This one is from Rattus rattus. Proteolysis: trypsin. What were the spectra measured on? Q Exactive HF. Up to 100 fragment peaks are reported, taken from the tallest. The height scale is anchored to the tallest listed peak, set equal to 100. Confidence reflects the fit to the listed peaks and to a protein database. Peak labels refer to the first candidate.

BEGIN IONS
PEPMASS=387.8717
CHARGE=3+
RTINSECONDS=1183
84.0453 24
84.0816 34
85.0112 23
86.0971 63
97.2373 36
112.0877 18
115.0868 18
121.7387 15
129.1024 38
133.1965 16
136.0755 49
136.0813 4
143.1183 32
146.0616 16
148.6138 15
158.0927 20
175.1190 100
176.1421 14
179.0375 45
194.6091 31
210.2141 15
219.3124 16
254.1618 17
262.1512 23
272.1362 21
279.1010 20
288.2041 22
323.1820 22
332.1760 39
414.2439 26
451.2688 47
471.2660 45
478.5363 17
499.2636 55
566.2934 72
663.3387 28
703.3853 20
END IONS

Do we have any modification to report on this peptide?
No reportable modification.

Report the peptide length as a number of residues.
Number of residues: 10.

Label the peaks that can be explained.
| m/z | ion |
|---|---|
| 86.10 | imm L/I |
| 112.09 | imm R-NH3 |
| 136.08 | imm Y |
| 158.09 | y1-NH3 |
| 175.12 | y1 |
| 254.16 | b2 |
| 288.20 | y2 |
| 323.18 | b3-H2O |
| 332.18 | y5++ |
| 451.27 | y3 |
| 471.27 | a5 |
| 499.26 | b5 |
| 566.29 | y4 |
| 663.34 | y5 |

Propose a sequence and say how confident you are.
RPSTGPDYLR
Match confidence: confident

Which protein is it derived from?
Kazal-type serine peptidase inhibitor domain 1 (Kazald1, F7FQ17, Rattus norvegicus), residues 31 to 40.

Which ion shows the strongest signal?
mz=175.1190; ion=y1; description=the last residue (R), charge 1+